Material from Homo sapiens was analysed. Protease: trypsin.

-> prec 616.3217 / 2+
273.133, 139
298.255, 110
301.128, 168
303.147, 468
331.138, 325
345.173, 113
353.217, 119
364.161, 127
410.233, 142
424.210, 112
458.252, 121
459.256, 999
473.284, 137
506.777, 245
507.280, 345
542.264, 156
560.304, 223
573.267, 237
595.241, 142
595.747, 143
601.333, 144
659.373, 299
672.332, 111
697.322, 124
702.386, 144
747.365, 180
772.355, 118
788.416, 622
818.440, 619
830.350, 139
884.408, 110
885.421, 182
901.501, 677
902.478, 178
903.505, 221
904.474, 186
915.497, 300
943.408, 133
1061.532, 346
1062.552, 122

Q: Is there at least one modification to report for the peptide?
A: Yes. To report: carbamidomethylation on the N-terminus and carbamidomethylation on C2.

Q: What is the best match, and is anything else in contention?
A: {"[Carbamidomethyl]-LC[Carbamidomethyl]IEVTPQSK": 0.85, "other": 0.15}

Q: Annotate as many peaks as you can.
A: 303.147 -> a2; 345.173 -> y3-NH3; 459.256 -> y4; 560.304 -> y5; 573.267 -> b4; 659.373 -> y6; 672.332 -> b5; 788.416 -> y7; 901.501 -> y8; 1061.532 -> y9

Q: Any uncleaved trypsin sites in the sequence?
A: Zero missed sites.

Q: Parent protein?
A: ATP-binding cassette sub-family E member 1 (ABCE1, P61221), residues 37 to 46.